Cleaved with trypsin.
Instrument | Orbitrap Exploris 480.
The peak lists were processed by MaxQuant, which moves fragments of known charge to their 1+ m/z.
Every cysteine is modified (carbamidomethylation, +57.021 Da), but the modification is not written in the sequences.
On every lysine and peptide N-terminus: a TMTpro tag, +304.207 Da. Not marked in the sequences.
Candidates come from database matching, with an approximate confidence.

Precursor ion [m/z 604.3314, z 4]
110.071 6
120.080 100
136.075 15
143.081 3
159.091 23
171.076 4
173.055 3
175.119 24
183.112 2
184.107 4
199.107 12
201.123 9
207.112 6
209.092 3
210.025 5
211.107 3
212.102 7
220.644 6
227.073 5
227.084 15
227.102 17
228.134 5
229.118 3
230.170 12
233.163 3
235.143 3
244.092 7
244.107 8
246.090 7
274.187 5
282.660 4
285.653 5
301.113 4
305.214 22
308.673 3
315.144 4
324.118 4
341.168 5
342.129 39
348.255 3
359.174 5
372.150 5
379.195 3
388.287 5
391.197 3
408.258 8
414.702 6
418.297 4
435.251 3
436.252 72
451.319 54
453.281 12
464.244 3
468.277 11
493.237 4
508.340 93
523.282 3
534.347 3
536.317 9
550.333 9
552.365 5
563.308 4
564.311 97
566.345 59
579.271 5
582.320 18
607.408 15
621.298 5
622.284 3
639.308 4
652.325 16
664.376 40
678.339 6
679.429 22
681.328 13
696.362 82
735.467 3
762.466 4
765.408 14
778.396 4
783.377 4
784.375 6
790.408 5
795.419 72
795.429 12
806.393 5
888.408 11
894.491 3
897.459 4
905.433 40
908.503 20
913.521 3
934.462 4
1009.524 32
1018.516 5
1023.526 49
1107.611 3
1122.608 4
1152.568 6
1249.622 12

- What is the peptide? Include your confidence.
  YNNVVDIWGAAGDQVGK
Estimated probability: 99%

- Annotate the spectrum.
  [(136.075, "Imm-Y"), (159.091, "Imm-W"), (244.092, "internal AGD"), (301.113, "internal GDQ"), (305.214, "tag ion"), (315.144, "internal WGA"), (372.150, "internal AGDQ"), (451.319, "y1"), (468.277, "b1"), (508.340, "y2"), (564.311, "b2-H2O"), (582.320, "b2"), (607.408, "y3"), (696.362, "b3"), (735.467, "y4"), (778.396, "b4-NH3"), (795.429, "b4"), (894.491, "b5"), (1009.524, "b6"), (1122.608, "b7")]

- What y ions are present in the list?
  y1, y2, y3 and y4.